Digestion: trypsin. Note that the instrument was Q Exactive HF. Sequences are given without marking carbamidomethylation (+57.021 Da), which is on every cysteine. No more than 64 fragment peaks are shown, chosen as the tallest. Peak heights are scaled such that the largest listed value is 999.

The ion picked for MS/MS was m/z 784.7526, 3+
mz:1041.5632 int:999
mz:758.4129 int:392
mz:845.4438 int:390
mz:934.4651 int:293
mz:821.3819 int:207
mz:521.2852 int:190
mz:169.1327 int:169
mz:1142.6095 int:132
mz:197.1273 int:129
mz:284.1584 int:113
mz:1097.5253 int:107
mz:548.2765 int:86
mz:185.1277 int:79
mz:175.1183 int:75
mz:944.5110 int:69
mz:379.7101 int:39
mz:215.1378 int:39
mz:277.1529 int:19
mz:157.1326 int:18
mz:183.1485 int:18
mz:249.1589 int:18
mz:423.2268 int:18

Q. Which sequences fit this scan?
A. IASMGFDVLYLTPVSPIGTTNR
Chance of being right: 90%
Not ruled out: none found

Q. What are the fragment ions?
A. 175.1183 y1 | 548.2765 y5 | 758.4129 y7 | 379.7101 y7(2+) | 845.4438 y8 | 423.2268 y8(2+) | 944.5110 y9 | 1041.5632 y10 | 521.2852 y10(2+) | 1142.6095 y11 | 185.1277 b2 | 821.3819 b8 | 934.4651 b9 | 1097.5253 b10 | 157.1326 a2 | 169.1327 internal PV-CO | 197.1273 internal PV | 215.1378 internal LT | 249.1589 internal LY-CO | 277.1529 internal LY | 284.1584 internal PVS

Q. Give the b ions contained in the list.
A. b2, b8, b9 and b10.

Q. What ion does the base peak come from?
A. The peak at m/z 1041.5632 is assigned to y10, which represents the last 10 residues (PVSPIGTTNR), charge 1+.

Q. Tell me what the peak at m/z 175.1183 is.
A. Peak at m/z 175.1183, assigned y1: the last residue (R), charge 1+.